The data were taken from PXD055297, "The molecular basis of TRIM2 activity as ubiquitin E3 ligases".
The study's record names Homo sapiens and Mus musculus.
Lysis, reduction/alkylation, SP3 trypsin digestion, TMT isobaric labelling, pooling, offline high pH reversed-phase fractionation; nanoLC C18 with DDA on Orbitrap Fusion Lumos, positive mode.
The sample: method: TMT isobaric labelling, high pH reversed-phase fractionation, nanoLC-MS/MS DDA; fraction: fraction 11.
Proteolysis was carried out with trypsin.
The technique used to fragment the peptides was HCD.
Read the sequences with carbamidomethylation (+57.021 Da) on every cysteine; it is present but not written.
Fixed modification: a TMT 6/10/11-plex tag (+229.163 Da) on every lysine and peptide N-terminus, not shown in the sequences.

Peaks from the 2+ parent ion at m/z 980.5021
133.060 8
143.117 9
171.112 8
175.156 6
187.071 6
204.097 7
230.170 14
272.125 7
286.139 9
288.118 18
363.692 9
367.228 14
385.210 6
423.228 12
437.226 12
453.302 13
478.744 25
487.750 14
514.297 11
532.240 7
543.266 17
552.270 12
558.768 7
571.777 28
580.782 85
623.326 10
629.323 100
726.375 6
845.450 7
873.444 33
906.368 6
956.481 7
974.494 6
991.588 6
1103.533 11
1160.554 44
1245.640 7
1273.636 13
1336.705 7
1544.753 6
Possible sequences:
1. HFDPFTEGIVDGIVAN (99%)
PTMs: only the fixed ones | Elemental formula: C87[13C]4H135N20[15N]O27 | Theoretical neutral mass: 1958.9941 Da | Precursor mass error: -2.3 ppm | Matched intensity: 76% | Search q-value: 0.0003 | Precursor neutral mass: 1958.990 Da
Ions assigned:
| m/z | ion |
|---|---|
| 133.060 | y1+ |
| 143.117 | int GI-CO |
| 171.112 | int GI |
| 187.071 | y2-NH3+ |
| 204.097 | y2+ |
| 230.170 | whole tag |
| 272.125 | int VDG |
| 286.139 | y3-NH3+ |
| 288.118 | int TEG |
| 367.228 | b1+ |
| 385.210 | int GIVD |
| 514.297 | b2+ |
| 532.240 | int PFTEG |
| 571.777 | b8-H2O++ |
| 580.782 | b8++ |
| 629.323 | b3+ |
| 726.375 | b4+ |
| 845.450 | a5+ |
| 873.444 | b5+ |
| 956.481 | b6-H2O+ |
| 974.494 | b6+ |
| 1103.533 | b7+ |
| 1160.554 | b8+ |
| 1245.640 | a9+ |
| 1273.636 | b9+ |
| 1544.753 | b12+ |